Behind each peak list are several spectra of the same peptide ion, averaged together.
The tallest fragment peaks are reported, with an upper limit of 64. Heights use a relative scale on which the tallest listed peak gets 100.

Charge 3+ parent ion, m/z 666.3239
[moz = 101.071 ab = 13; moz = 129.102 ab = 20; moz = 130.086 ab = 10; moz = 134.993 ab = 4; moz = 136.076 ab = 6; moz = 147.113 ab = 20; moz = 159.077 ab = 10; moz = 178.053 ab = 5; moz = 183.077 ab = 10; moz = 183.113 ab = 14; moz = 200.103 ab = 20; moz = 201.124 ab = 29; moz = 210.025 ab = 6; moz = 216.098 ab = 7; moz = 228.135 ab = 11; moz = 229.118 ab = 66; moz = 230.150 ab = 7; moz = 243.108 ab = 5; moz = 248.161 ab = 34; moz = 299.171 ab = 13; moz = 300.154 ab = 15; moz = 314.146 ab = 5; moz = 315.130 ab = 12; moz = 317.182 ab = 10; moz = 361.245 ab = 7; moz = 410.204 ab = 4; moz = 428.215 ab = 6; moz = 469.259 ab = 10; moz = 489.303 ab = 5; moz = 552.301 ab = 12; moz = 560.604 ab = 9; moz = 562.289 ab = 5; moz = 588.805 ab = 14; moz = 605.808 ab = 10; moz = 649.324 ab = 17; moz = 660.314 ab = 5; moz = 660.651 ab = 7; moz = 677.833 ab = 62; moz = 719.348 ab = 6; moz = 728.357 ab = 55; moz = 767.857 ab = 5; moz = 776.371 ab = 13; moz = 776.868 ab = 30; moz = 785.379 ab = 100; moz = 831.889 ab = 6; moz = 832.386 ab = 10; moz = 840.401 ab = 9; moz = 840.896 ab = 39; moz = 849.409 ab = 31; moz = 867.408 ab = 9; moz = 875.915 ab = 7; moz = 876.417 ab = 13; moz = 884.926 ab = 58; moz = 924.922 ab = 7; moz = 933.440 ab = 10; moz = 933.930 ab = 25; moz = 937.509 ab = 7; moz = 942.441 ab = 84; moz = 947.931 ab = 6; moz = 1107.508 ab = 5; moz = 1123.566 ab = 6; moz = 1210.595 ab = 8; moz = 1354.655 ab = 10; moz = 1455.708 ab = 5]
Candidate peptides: {"IN(+0.98)AQNTGSSGEYREQITK": "secure"}
Modifications: deamidation on N2; Monoisotopic mass: 1995.9498 Da; Bond coverage: 14 of 17; Stretches of unproven order: G10-E11, Y12-E14
Ions assigned:
[moz = 101.071 ab = 13 assignment = Imm-Q; moz = 129.102 ab = 20 assignment = y1-H2O; moz = 130.086 ab = 10 assignment = y1-NH3; moz = 134.993 ab = 4 assignment = ?; moz = 136.076 ab = 6 assignment = Imm-Y; moz = 147.113 ab = 20 assignment = y1; moz = 159.077 ab = 10 assignment = int. TG; moz = 178.053 ab = 5 assignment = ?; moz = 183.077 ab = 10 assignment = ?; moz = 183.113 ab = 14 assignment = ?; moz = 200.103 ab = 20 assignment = int. AQ; moz = 201.124 ab = 29 assignment = a2; moz = 210.025 ab = 6 assignment = ?; moz = 216.098 ab = 7 assignment = int. NT; moz = 228.135 ab = 11 assignment = ?; moz = 229.118 ab = 66 assignment = b2; moz = 230.150 ab = 7 assignment = y2-H2O; moz = 243.108 ab = 5 assignment = int. QN; moz = 248.161 ab = 34 assignment = y2; moz = 299.171 ab = 13 assignment = ?; moz = 300.154 ab = 15 assignment = b3; moz = 314.146 ab = 5 assignment = int. AQN; moz = 315.130 ab = 12 assignment = int. N(+0.98)AQ; moz = 317.182 ab = 10 assignment = ?; moz = 361.245 ab = 7 assignment = y3; moz = 410.204 ab = 4 assignment = b4-H2O; moz = 428.215 ab = 6 assignment = b4; moz = 469.259 ab = 10 assignment = y7^2; moz = 489.303 ab = 5 assignment = y4; moz = 552.301 ab = 12 assignment = ?; moz = 560.604 ab = 9 assignment = ?; moz = 562.289 ab = 5 assignment = y9^2; moz = 588.805 ab = 14 assignment = ?; moz = 605.808 ab = 10 assignment = y10^2; moz = 649.324 ab = 17 assignment = y11^2; moz = 660.314 ab = 5 assignment = prec-H2O^3; moz = 660.651 ab = 7 assignment = prec-NH3^3; moz = 677.833 ab = 62 assignment = y12^2; moz = 719.348 ab = 6 assignment = y13-H2O^2; moz = 728.357 ab = 55 assignment = y13^2; moz = 767.857 ab = 5 assignment = ?; moz = 776.371 ab = 13 assignment = y14-H2O^2; moz = 776.868 ab = 30 assignment = y14-NH3^2; moz = 785.379 ab = 100 assignment = y14^2; moz = 831.889 ab = 6 assignment = ?; moz = 832.386 ab = 10 assignment = ?; moz = 840.401 ab = 9 assignment = y15-H2O^2; moz = 840.896 ab = 39 assignment = y15-NH3^2; moz = 849.409 ab = 31 assignment = y15^2; moz = 867.408 ab = 9 assignment = ?; moz = 875.915 ab = 7 assignment = y16-H2O^2; moz = 876.417 ab = 13 assignment = y16-NH3^2; moz = 884.926 ab = 58 assignment = y16^2; moz = 924.922 ab = 7 assignment = ?; moz = 933.440 ab = 10 assignment = y17-H2O^2; moz = 933.930 ab = 25 assignment = y17-NH3^2; moz = 937.509 ab = 7 assignment = y7; moz = 942.441 ab = 84 assignment = y17^2; moz = 947.931 ab = 6 assignment = ?; moz = 1107.508 ab = 5 assignment = ?; moz = 1123.566 ab = 6 assignment = y9; moz = 1210.595 ab = 8 assignment = y10; moz = 1354.655 ab = 10 assignment = y12; moz = 1455.708 ab = 5 assignment = y13]

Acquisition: Taxonomy: Escherichia coli. Fragmentation was carried out by HCD.